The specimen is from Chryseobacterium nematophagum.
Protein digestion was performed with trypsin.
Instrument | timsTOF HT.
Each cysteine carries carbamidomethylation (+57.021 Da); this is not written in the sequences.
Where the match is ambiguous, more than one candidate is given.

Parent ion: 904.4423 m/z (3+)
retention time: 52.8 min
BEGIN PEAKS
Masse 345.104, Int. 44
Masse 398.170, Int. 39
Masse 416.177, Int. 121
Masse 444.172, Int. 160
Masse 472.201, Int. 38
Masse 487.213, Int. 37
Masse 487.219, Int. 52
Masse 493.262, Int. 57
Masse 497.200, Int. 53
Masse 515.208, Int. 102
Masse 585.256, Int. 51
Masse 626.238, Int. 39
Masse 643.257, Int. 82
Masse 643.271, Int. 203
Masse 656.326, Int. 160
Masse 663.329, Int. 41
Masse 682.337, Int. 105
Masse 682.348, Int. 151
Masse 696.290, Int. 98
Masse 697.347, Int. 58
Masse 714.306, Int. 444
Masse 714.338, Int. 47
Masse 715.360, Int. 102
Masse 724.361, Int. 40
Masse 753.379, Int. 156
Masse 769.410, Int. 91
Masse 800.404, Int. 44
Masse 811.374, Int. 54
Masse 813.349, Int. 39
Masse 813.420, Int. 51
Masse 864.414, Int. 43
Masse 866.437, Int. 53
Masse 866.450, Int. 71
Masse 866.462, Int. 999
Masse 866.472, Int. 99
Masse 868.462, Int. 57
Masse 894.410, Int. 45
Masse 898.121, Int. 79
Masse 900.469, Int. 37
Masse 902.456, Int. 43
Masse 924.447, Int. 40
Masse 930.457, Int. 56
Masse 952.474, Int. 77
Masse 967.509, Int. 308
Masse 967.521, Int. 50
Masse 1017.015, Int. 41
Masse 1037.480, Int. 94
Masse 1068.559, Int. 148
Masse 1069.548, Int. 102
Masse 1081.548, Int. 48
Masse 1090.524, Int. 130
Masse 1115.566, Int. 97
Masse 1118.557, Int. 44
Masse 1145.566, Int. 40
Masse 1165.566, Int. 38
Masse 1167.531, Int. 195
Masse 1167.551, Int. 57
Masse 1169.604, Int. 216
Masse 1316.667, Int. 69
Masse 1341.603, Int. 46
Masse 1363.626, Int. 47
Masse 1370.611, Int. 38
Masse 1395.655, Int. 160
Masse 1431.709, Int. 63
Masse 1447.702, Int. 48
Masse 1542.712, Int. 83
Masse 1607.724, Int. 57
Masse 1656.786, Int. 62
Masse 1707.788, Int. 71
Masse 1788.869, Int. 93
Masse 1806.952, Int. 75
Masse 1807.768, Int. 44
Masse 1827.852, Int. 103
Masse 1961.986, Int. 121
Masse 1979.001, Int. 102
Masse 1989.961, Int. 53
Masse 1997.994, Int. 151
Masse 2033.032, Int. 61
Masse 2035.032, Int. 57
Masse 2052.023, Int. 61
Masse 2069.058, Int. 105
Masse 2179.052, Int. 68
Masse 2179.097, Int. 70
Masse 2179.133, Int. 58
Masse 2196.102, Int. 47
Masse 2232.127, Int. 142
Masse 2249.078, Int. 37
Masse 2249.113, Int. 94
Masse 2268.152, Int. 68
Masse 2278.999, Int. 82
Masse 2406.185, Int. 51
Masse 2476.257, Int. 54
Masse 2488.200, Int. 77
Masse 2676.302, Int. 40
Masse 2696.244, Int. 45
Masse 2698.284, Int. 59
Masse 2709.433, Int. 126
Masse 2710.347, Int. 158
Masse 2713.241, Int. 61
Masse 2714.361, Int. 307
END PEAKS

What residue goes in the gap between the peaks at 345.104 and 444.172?
gap=99.068; residue=valine (V); residue mass=99.068

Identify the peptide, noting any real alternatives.
- DGDGVAQAPINELDFTTTPIYSTGTK - 0.99

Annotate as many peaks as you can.
* 345.104 = b4
* 416.177 = a5
* 444.172 = b5
* 472.201 = internal NELD
* 487.213 = a6
* 493.262 = y5
* 497.200 = b6-H2O
* 515.208 = b6
* 626.238 = b7-NH3
* 643.271 = b7
* 656.326 = y6
* 682.337 = internal PINELD
* 696.290 = b8-H2O
* 714.306 = b8
* 769.410 = y7
* 866.462 = y8
* 924.447 = b10
* 967.509 = y9
* 1068.559 = y10
* 1167.531 = b12
* 1169.604 = y11
* 1316.667 = y12
* 1395.655 = b14
* 1431.709 = y13
* 1542.712 = b15
* 1656.786 = y15-NH3
* 1827.852 = b18-H2O
* 1997.994 = y18
* 2052.023 = y19-NH3
* 2069.058 = y19
* 2179.097 = y20-H2O
* 2268.152 = y21